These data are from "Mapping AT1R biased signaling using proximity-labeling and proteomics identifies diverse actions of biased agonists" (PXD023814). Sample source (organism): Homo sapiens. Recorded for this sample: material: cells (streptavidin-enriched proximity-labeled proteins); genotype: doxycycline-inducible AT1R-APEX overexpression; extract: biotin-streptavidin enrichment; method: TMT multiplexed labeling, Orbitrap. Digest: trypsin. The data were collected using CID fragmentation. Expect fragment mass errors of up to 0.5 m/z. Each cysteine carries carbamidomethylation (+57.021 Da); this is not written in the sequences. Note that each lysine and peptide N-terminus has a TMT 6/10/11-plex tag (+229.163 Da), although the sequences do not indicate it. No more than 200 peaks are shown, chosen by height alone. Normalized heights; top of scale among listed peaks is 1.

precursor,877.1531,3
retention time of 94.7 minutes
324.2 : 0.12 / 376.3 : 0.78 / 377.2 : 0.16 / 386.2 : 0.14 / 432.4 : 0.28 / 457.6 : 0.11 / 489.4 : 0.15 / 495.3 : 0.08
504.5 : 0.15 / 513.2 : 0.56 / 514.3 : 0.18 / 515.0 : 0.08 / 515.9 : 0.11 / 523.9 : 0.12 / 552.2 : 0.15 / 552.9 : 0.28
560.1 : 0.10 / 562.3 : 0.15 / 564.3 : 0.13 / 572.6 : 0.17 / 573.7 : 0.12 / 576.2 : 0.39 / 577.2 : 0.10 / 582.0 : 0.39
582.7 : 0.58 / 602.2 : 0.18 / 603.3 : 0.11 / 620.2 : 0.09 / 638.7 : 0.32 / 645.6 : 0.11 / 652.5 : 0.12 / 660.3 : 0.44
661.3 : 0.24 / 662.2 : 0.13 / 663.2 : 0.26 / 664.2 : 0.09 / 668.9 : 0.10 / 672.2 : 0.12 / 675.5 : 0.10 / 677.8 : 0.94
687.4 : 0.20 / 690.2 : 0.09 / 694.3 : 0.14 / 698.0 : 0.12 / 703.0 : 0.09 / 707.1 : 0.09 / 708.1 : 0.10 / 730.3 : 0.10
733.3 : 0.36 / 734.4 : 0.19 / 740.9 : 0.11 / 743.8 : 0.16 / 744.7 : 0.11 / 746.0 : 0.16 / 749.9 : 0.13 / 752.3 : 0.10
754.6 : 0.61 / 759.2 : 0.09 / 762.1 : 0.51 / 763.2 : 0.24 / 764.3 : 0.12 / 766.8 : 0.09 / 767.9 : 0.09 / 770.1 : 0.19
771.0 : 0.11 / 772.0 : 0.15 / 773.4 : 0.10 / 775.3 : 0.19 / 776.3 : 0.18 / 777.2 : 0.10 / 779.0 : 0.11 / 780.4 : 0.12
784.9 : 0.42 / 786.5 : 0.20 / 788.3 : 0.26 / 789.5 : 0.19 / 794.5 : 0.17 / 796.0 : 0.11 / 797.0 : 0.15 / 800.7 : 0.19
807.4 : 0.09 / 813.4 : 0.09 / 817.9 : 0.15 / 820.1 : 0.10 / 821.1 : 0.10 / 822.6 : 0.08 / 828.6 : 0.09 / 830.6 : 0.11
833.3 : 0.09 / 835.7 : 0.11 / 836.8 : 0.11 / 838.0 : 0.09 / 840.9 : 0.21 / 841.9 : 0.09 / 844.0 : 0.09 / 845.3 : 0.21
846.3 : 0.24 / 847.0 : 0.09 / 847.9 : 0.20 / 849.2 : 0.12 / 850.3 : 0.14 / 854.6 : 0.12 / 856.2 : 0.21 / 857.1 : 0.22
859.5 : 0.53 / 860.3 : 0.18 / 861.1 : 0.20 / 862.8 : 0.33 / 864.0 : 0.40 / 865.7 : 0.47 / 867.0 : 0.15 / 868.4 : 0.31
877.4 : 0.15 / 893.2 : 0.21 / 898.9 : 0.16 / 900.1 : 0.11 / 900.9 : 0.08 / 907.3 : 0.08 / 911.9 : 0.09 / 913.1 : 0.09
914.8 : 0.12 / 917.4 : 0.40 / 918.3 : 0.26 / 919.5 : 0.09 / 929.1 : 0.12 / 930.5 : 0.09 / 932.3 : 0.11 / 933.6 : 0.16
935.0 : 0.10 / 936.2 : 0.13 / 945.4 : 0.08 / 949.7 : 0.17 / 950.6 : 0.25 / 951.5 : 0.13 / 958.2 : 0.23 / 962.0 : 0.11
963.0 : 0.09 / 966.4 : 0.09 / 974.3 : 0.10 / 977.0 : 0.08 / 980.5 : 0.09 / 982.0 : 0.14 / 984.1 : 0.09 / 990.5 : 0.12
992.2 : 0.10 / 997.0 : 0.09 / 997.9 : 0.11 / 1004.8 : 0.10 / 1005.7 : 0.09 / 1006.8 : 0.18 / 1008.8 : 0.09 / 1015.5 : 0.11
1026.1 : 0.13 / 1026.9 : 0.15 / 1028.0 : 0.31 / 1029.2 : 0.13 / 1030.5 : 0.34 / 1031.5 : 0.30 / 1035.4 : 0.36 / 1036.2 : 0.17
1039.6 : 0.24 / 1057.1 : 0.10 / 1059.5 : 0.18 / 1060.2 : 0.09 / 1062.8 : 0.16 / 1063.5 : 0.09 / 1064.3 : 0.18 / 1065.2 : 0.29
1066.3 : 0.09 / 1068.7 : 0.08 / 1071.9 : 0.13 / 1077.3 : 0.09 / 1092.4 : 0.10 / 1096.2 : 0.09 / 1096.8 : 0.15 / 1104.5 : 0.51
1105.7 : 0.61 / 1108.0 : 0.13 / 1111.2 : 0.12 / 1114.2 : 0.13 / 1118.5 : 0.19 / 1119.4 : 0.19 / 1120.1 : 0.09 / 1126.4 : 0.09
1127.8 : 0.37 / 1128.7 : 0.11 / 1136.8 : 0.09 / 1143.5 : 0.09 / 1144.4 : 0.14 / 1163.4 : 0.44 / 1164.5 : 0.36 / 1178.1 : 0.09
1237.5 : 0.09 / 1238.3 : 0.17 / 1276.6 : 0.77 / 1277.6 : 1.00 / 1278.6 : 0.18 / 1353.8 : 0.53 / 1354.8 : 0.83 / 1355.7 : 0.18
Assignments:
y1 +K	376.3
y2 +H	513.2
y3 +F	660.3
y4 +Q	788.3
y5 +E	917.4
y6 +L	1030.5
y7 +L	1143.5
y9 +PL	1353.8
y9^2	677.8
y15^2	984.1
y16^2 +S	1028.0
b3 +ACD	576.2
b4 +S	663.2
b9	1163.4
b9^2	582.7
b10 +L	1276.6
b10^2	638.7
b11^2 +P	687.4
b12^2 +L	743.8
b18^2	1127.8
b6-H2O	845.3
y1+i	377.2
y2+i	514.3
b3+i	577.2
y3+i	661.3
b4+i	664.2
y5+i	918.3
b9+i	1164.5
Possible sequences:
* ACDSVTSNVLPLLLEQFHK (confident, 99%)
Calculated monoisotopic mass: 2628.4351 Da
Precursor error: +0.9 ppm
Matched intensity: 26%
Bond coverage: 12 of 18
Neutral mass: 2628.437 Da
Order not fixed by the main ion series: A1-D3, V5-V9